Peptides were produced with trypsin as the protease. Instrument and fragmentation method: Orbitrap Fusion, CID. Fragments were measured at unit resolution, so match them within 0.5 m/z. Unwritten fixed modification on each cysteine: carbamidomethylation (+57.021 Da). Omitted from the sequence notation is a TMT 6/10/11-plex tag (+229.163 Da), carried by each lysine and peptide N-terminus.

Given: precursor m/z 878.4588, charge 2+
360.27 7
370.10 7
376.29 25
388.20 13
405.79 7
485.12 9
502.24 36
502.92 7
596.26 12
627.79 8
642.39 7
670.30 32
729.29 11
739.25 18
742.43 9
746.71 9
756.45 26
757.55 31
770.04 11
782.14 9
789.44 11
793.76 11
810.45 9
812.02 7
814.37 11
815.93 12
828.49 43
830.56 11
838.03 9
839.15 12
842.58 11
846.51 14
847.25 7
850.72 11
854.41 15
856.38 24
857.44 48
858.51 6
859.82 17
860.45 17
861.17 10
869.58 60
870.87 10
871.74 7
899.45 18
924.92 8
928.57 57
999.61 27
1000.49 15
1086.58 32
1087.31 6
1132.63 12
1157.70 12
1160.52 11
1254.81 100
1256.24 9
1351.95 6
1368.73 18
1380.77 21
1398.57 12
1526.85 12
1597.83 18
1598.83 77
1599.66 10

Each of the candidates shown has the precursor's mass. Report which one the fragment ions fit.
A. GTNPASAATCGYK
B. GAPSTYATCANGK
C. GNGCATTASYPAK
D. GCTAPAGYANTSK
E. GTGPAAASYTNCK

Answer: A
The number of matched b and y ions is 19 for A, 3 for B, 2 for C, 3 for D and 5 for E.

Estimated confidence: 99%
Annotation:
- 376.29: y1
- 596.26: y3
- 756.45: y4
- 857.44: y5
- 928.57: y6
- 999.61: y7
- 1086.58: y8
- 1157.70: y9
- 1254.81: y10
- 627.79: y10++
- 1368.73: y11
- 388.20: b2
- 502.24: b3
- 670.30: b5
- 757.55: b6
- 828.49: b7
- 899.45: b8
- 1160.52: b10
- 1380.77: b12
- 370.10: b2-H2O
- 485.12: b3-NH3
- 810.45: b7-H2O
- 360.27: a2
- 642.39: a5
- 1132.63: a10
- 869.58: p-H2O++
- 858.51: y5 iso1